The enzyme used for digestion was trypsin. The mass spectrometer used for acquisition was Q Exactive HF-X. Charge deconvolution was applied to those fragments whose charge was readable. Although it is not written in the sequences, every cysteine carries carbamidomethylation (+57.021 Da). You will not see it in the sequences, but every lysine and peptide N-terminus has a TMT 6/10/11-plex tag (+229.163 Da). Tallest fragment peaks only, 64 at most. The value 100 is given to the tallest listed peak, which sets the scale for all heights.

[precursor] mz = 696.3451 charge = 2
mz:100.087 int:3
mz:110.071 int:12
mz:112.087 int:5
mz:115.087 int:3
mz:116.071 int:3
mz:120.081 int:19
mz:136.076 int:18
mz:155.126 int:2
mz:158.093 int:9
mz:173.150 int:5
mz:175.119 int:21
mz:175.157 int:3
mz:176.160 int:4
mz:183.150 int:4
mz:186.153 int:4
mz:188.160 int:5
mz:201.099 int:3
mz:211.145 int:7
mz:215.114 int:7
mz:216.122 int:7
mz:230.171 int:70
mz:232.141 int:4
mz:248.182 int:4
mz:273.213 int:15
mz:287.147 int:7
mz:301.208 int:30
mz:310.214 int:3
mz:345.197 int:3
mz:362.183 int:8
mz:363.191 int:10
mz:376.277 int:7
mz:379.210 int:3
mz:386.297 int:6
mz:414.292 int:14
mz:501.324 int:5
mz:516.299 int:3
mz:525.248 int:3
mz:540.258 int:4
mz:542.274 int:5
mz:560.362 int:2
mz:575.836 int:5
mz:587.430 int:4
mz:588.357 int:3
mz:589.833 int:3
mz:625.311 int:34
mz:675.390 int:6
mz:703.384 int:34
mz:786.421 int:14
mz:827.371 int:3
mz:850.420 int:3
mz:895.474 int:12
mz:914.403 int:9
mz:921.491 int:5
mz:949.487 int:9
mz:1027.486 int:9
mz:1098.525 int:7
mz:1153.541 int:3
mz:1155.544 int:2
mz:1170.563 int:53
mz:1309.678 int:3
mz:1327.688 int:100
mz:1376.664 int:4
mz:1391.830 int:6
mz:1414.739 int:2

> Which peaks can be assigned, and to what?
175.119 y1 +R
232.141 y2 +G
379.210 y3 +F
542.274 y4 +Y
301.208 b1 +A
414.292 b2 +I
501.324 b3 +S
588.357 b4 +S
703.384 b5 +D
850.420 b6 +M[Oxidation]
158.093 y1-NH3
215.114 y2-NH3
362.183 y3-NH3
525.248 y4-NH3
625.311 y5-CH4SO
827.371 y7-CH4SO
914.403 y8-CH4SO
1027.486 y9-CH4SO
786.421 b6-CH4SO
949.487 b7-CH4SO
273.213 a1
386.297 a2
560.362 a4
675.390 a5
112.087 Imm-R-NH3
120.081 Imm-F
136.076 Imm-Y
230.171 tag ion

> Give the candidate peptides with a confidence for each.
{"AISSDM[Oxidation]YFGR": "99%"}

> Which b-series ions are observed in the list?
b1, b2, b3, b4, b5 and b6.